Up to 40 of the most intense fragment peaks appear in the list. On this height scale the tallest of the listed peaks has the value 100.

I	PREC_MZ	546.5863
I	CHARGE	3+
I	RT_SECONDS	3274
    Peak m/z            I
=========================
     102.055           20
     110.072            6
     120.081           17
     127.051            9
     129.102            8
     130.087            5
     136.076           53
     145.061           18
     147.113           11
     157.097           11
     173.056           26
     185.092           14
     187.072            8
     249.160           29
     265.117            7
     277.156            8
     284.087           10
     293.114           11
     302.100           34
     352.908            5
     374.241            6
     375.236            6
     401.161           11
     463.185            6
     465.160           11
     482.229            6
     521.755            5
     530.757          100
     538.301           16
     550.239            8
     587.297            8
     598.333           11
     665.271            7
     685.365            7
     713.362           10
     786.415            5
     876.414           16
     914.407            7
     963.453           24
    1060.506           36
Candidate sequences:
* DGEYIPSYDSHNIK (99%)
Mods: none
Formula: C72H104N18O26
Calculated mass: 1636.7369 Da
Backbone bonds with an ion: 10 of 13
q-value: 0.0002
Neutral mass: 1636.737 Da
Residues whose order the peaks leave open: D1-G2, S10-H11, N12-I13
Assigned peaks: 102.055 = E immonium; 110.072 = H immonium; 129.102 = y1-H2O; 130.087 = y1-NH3; 136.076 = Y immonium; 145.061 = a2; 147.113 = y1; 157.097 = int(PS-CO); 173.056 = b2; 185.092 = int(PS); 187.072 = int(GE); 249.160 = int(YI-CO); 265.117 = int(EY-CO); 277.156 = int(YI); 284.087 = b3-H2O; 293.114 = int(EY); 302.100 = b3; 374.241 = y3; 463.185 = int(PSYD); 465.160 = b4; 482.229 = y8++; 521.755 = y9-H2O++; 530.757 = y9++; 587.297 = y10++; 598.333 = y5; 713.362 = y6; 876.414 = y7; 963.453 = y8; 1060.506 = y9

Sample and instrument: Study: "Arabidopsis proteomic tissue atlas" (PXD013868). Taxon: Arabidopsis thaliana. Conditions of this sample: strain: Columbia-0; genotype: wild type. The peptides result from digestion with trypsin. The measurements used Q Exactive HF as the mass spectrometer and HCD for fragmentation.